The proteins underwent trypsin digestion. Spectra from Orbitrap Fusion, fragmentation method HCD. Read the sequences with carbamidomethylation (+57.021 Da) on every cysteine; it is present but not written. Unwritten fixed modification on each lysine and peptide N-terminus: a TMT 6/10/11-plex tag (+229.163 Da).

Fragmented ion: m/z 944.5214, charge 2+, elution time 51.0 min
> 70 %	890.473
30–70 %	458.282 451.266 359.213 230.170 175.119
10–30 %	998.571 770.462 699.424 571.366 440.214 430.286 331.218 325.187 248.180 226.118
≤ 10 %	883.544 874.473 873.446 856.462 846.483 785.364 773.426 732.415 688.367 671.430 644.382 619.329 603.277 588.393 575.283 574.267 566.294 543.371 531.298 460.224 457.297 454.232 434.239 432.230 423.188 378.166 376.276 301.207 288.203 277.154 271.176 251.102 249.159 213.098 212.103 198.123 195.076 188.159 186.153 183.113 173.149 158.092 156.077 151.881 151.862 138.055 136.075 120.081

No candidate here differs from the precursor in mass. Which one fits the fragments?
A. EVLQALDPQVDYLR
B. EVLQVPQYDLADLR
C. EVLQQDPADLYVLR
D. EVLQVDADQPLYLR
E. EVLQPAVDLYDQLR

EVLQALDPQVDYLR, labeled A.

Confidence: high
Explained peaks:
imm. Y	136.08
y1-NH3	158.09
y1	175.12
internal PQ-CO	198.12
internal PQ	226.12
tag ion	230.17
internal YL-CO	249.16
y2-NH3	271.18
internal YL	277.15
y2	288.20
internal PQV	325.19
a1	331.22
b1	359.21
internal VDY	378.17
a2	430.29
y3-NH3	434.24
internal DPQV	440.21
y3	451.27
internal LDPQ	454.23
b2	458.28
a3	543.37
y4	566.29
b3	571.37
internal PQVDY	603.28
a4	671.43
b4	699.42
b5	770.46
y7-NH3	873.45
b6	883.54
y7	890.47
b7	998.57